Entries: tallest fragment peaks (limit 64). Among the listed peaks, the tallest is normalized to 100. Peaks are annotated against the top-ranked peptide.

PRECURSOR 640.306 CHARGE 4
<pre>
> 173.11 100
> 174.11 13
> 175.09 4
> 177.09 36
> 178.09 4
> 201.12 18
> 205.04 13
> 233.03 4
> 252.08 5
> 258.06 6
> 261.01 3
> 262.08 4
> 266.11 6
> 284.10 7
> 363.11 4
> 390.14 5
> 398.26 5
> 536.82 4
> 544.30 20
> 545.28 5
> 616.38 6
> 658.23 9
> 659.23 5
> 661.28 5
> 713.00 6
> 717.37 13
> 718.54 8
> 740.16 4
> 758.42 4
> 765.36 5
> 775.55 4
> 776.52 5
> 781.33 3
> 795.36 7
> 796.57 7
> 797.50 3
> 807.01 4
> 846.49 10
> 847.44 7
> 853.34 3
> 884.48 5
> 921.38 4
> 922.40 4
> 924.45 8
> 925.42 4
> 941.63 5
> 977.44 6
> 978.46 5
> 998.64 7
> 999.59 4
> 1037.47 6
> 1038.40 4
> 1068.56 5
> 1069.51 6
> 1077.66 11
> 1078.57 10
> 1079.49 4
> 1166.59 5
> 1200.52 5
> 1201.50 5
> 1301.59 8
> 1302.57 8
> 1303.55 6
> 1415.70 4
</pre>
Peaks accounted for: y2 +EK[Label:13C(6)15N(2)] = 284.10; y4 +PY = 544.30; y5 +N = 658.23; y6 +H = 795.36; y6++ = 398.26; y7 +E = 924.45; y8 +L = 1037.47; y9 +Y = 1200.52; y10 +T = 1301.59; y12++ +HI = 776.52; y14++ +SE = 884.48; y15++ +N = 941.63; y16++ +N = 998.64; y18++ +GT = 1077.66; b2 +TV = 201.12; b3 +G = 258.06; y2-H2O = 266.11; a2 = 173.11; y7 isotope = 925.42; y8 isotope = 1038.40; y10 isotope = 1302.57
Peptide call: TVGFGTNNSEHITYLEHNPYEK[Label:13C(6)15N(2)] (firm)
Modifications: a heavy SILAC label on K22
Formula: C107[13C]6H164N28[15N]2O38
Explained intensity: 49%
Bond coverage: 15 of 21
Protein match: Cell division cycle 5-like protein (CDC5L, Q99459)
Protein positions: 602-623
Measured neutral mass: 2557.195 Da

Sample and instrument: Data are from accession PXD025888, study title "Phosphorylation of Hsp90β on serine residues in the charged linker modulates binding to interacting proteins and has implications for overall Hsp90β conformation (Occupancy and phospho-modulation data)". The sample under study is from Homo sapiens. Instrument | Orbitrap Fusion. Fragment tolerance: 0.5 m/z.